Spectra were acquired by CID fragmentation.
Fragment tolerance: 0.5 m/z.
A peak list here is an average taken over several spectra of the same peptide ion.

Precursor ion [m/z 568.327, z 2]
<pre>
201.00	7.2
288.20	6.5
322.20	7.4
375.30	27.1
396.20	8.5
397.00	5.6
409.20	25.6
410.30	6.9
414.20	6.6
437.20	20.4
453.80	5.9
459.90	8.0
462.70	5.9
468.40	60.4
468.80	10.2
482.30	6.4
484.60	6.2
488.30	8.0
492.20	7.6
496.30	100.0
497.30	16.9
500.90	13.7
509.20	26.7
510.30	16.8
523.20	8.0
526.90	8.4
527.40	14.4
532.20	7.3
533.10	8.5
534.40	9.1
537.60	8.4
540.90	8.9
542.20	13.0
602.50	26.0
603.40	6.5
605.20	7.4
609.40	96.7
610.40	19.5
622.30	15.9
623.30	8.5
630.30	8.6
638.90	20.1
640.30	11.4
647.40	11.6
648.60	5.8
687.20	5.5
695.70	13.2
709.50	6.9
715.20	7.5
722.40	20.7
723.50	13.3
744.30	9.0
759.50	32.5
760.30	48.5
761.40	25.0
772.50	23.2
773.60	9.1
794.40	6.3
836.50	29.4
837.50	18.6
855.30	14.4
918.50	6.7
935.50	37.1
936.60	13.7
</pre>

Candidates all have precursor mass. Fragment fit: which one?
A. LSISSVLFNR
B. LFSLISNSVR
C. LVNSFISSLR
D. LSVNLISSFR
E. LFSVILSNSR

Best fit: D
Looking at matched b and y ions, we get 5 for A, 0 for B, 6 for C, 12 for D and 2 for E.

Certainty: 0.99
Peak identities: 322.20 = y2 | 409.20 = y3 | 496.30 = y4 | 609.40 = y5 | 722.40 = y6 | 836.50 = y7 | 935.50 = y8 | 468.40 = y8^2 | 414.20 = b4 | 527.40 = b5 | 640.30 = b6 | 918.50 = y8-NH3 | 396.20 = b4-H2O | 709.50 = b7-H2O | 410.30 = y3 13C | 497.30 = y4 13C | 610.40 = y5 13C | 837.50 = y7 13C | 936.60 = y8 13C